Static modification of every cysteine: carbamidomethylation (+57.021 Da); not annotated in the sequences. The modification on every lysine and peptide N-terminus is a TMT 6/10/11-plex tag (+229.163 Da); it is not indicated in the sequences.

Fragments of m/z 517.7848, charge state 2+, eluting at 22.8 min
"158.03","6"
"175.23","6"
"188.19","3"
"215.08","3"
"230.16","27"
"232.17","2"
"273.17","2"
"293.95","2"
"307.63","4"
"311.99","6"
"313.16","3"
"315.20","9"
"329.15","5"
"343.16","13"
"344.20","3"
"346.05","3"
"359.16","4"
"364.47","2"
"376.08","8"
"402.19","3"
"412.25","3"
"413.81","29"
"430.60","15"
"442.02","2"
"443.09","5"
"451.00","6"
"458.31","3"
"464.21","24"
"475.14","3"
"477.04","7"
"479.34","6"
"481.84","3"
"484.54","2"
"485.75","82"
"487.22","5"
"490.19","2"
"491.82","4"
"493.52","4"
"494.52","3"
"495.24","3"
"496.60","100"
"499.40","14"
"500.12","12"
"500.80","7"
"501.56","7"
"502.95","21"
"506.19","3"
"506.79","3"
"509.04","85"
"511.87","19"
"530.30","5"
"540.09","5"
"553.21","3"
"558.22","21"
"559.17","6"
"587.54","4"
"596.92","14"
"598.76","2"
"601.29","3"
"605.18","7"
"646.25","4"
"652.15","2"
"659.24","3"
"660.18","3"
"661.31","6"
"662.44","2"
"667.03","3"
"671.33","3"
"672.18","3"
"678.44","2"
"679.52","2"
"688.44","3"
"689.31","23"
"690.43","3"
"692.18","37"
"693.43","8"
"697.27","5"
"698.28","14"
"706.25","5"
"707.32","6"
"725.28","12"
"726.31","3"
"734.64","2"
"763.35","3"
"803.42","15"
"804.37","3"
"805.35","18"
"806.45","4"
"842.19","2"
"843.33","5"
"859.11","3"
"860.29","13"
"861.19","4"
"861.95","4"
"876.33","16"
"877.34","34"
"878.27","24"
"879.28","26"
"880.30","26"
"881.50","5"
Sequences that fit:
- LSQMNGR - high, 99%
PTMs: only the fixed ones
Chemical formula: C39[13C]4H76N13[15N]O13S
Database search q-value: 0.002
Ion assignments: 509.04 parent-H2O^2+ | 692.18 y(6) | 689.31 b(4) | 558.22 b(3) | 803.42 b(5) | 343.16 b(1) | 860.29 b(6) | 315.20 a(1) | 605.18 y(5) | 559.17 b(3) 13C | 530.30 a(3) | 843.33 b(6)-NH3 | 861.19 b(6) 13C | 671.33 b(4)-H2O | 690.43 b(4) 13C | 804.37 b(5) 13C | 412.25 b(2)-H2O | 402.19 a(2) | 346.05 y(3) | 232.17 y(2)

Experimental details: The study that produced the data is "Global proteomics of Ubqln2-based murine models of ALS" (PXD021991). Organisms in this study: Homo sapiens and Mus musculus. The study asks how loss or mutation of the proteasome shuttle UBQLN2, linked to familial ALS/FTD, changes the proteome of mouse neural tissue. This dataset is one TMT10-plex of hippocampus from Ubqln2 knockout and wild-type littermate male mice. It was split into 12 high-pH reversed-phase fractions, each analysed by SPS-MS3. Sample details: material: hippocampus; tmt channels: Ubqln2 knockout and wild type littermates mixed; method: TMT10-plex SPS-MS3, Orbitrap Fusion; fraction: 8. Proteins were subjected to digestion with trypsin. MS/MS fragmentation: CID. Fragment tolerance: 0.5 m/z.